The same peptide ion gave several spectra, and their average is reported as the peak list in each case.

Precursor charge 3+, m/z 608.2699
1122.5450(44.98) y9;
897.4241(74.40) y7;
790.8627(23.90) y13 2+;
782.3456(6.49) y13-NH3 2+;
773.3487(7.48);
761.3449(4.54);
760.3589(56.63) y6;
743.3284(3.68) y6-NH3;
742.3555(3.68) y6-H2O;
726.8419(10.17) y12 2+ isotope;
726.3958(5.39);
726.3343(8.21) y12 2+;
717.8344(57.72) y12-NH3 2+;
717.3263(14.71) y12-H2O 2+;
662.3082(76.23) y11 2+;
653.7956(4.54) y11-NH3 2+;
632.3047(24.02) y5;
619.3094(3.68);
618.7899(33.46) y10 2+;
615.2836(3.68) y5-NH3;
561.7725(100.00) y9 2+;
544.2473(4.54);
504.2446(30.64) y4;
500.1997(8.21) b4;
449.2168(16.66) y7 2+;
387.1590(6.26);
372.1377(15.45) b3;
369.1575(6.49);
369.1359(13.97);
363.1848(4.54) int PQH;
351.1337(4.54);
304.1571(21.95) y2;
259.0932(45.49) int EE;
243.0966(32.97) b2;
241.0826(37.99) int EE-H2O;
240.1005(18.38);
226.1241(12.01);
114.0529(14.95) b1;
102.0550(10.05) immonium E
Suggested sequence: [Acetyl]-AEEQSNPQHQQAEER
Confidence: almost certain, 99%
Modifications: acetylation on the N-terminus
Elemental formula: C72H111N25O31

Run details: Species: Zea mays. MS2 fragmentation method: CID.